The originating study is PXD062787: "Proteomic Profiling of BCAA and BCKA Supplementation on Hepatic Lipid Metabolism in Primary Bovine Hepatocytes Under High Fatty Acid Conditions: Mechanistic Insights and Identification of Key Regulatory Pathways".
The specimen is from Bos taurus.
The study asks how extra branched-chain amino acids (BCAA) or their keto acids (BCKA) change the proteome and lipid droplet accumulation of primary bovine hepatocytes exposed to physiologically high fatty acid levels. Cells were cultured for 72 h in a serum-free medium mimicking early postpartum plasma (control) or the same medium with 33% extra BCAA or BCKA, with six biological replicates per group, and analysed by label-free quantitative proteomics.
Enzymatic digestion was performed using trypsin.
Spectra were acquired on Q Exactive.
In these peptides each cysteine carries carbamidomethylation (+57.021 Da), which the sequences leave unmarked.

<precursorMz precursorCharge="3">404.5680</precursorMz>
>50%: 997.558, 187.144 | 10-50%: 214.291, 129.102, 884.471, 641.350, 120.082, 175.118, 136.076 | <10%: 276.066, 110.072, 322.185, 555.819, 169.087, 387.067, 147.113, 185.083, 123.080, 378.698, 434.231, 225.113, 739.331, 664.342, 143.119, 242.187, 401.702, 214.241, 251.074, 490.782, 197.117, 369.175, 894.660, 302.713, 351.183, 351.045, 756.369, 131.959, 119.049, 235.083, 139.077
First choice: TIIKDYFRR (firm)
Modified residues: none
Calculated mass: 1210.6822 Da
Precursor error: -0.1 ppm
Cleavages seen: 6 of 8
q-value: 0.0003
Neutral mass: 1210.682 Da
Peak annotations:
ion	m/z
Imm-F	120.08
Imm-Y	136.08
y1	175.12
a2	187.14
internal IK	242.19
y5(2+)	378.70
y6-NH3(2+)	434.23
y8(2+)	555.82
y4	641.35
y5	756.37
y6	884.47
y7	997.56